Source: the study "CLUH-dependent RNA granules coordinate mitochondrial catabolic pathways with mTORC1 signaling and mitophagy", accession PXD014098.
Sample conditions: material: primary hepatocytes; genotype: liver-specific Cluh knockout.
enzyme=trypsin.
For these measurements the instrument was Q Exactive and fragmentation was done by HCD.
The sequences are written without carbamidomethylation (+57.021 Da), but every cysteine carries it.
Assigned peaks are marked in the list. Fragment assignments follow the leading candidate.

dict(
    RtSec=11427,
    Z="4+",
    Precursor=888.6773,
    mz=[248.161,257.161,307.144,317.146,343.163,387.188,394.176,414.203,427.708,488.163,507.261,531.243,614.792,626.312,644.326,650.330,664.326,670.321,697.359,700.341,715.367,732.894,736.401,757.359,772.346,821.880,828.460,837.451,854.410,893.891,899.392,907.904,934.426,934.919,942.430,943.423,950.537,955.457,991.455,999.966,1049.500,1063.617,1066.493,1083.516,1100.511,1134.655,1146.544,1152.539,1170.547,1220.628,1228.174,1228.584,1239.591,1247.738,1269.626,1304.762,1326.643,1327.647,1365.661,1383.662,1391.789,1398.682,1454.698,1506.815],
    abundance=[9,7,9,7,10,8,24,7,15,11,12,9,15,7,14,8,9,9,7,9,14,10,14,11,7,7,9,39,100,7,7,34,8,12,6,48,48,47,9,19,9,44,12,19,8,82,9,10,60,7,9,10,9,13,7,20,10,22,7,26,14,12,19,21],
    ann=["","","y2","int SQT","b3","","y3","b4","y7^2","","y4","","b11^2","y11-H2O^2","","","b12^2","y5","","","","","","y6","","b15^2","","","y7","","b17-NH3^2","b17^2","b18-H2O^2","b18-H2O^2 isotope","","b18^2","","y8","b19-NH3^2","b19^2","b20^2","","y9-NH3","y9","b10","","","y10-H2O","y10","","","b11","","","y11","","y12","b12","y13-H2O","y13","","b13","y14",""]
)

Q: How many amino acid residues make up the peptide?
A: The peptide is 34 residues long.

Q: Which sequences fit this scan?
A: VNEAACDIARQVADEGDALVAGGVSQTPSYLSCK
Match confidence: 99%
Another precursor seems to contribute: TAVDSGIALLTNFQVTK (2+), giving y2 248.161, b4 387.188, b6 531.243, b7 644.326, b8 715.367, y6 736.401, y7 837.451, y8 950.537, y9 1063.617, y10 1134.655, y11 1247.738, y12 1304.762, y13 1391.789, y14 1506.815